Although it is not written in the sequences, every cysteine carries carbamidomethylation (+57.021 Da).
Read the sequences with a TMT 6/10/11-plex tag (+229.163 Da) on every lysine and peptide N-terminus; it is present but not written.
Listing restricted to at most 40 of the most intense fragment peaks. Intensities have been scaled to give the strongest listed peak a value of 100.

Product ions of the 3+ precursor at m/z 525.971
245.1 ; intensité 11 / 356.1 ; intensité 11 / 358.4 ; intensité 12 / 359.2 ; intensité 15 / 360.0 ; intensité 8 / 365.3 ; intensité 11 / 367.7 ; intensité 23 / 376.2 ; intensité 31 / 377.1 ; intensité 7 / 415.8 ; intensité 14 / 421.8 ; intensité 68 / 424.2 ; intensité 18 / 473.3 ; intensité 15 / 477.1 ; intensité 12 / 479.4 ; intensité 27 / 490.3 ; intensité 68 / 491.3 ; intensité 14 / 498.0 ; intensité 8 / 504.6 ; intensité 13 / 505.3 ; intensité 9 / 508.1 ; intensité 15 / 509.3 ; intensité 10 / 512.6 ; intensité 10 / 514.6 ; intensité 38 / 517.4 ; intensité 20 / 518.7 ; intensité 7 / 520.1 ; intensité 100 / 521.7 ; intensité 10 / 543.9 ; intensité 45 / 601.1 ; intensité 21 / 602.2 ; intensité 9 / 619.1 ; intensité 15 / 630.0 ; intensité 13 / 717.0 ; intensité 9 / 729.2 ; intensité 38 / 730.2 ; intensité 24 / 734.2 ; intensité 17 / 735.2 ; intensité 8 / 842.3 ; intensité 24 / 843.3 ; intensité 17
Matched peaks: 356.1: b5-H2O^2+ | 365.3: b5^2+ | 367.7: y4^2+ | 376.2: y1 | 377.1: y1 isotope | 421.8: b6^2+ | 424.2: y5^2+ | 479.4: b7^2+ | 490.3: y2 | 491.3: y2 isotope | 520.1: precursor-H2O^3+ | 543.9: b8^2+ | 601.1: y3-H2O or b9^2+ | 619.1: y3 | 630.0: b4 or y9-NH3^2+ | 729.2: b5 | 734.2: y4 | 735.2: y4 isotope | 842.3: b6
Best match: ADLTVLDENK - near certain, 99%
Elemental formula: C63[13C]8H120N14[15N]2O23; Monoisotopic mass: 1574.8921 Da; Neutral mass: 1574.891 Da

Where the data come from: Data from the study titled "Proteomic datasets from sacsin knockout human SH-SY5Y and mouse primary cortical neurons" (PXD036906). The sample was sourced from Mus musculus. Proteins were digested with trypsin. Fragmentation mode: CID. Expect fragment mass errors of up to 0.5 m/z.